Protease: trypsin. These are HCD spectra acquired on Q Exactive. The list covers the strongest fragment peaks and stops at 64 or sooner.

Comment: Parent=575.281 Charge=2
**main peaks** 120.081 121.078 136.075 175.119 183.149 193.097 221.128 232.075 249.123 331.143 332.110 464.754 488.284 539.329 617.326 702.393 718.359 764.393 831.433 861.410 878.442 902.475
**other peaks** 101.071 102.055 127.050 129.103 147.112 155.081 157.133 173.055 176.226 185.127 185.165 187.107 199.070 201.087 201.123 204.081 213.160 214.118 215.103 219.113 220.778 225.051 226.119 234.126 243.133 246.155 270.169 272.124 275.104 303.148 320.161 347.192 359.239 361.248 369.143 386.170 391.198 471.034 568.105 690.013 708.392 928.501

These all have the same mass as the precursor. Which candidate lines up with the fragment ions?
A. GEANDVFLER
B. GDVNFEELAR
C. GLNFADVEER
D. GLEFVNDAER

Selected: B, GDVNFEELAR. Ion matches (b and y): 1 for A, 10 for B, 1 for C and 1 for D.

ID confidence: firm, 99%
Assignments:
* 102.055 = immonium E
* 120.081 = immonium F
* 173.055 = b2
* 175.119 = y1
* 246.155 = y2
* 272.124 = b3
* 359.239 = y3
* 369.143 = b4-NH3
* 386.170 = b4
* 488.284 = y4
* 617.326 = y5
* 764.393 = y6
* 861.410 = y7-NH3
* 878.442 = y7